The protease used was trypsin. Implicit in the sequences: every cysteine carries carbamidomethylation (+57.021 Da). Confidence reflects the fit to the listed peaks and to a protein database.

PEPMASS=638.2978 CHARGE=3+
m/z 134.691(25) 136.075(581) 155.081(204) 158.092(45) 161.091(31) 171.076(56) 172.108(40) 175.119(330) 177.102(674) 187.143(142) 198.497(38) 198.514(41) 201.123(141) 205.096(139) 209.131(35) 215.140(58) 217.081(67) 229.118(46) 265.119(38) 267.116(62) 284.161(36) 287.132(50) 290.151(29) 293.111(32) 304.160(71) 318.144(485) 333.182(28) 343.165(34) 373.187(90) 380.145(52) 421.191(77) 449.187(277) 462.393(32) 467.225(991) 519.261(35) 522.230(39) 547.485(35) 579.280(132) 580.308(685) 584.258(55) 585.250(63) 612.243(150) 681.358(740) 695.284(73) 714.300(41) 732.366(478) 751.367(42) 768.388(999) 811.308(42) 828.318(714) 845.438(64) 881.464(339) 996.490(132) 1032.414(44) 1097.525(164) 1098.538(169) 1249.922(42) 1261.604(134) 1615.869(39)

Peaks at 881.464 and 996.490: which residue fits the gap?
Peak-to-peak difference 115.026; matches aspartate (D), residue mass 115.027.

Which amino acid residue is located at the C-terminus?
That is arginine (R).

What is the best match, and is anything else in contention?
1. GFPGYMYTDLSTIYER, 99%

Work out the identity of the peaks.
{"768.39": "y6", "467.23": "y3", "681.36": "y5", "580.31": "y4", "177.10": "a2", "136.08": "immonium Y", "318.14": "internal-PGY", "881.46": "y7", "175.12": "y1", "449.19": "internal-PGYM", "155.08": "internal-PG", "187.14": "internal-TI-CO", "201.12": "internal-LS", "205.10": "b2", "996.49": "y8", "304.16": "y2", "217.08": "internal-TD", "215.14": "internal-TI", "380.15": "internal-YTD", "287.13": "y2-NH3", "229.12": "internal-DL", "158.09": "y1-NH3", "1032.41": "b9", "751.37": "y6-NH3", "522.23": "b5", "265.12": "internal-YT", "293.11": "internal-YE"}

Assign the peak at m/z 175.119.
Ion: y1. m/z: 175.119. Corresponds to the last residue (R), charge 1+.

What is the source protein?
Vacuolar proton pump subunit B (SMACR_06242, A0A8S8ZRD6), residues 297 to 312.

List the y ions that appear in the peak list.
y1, y2, y3, y4, y5, y6, y7 and y8.

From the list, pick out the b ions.
b2, b5 and b9.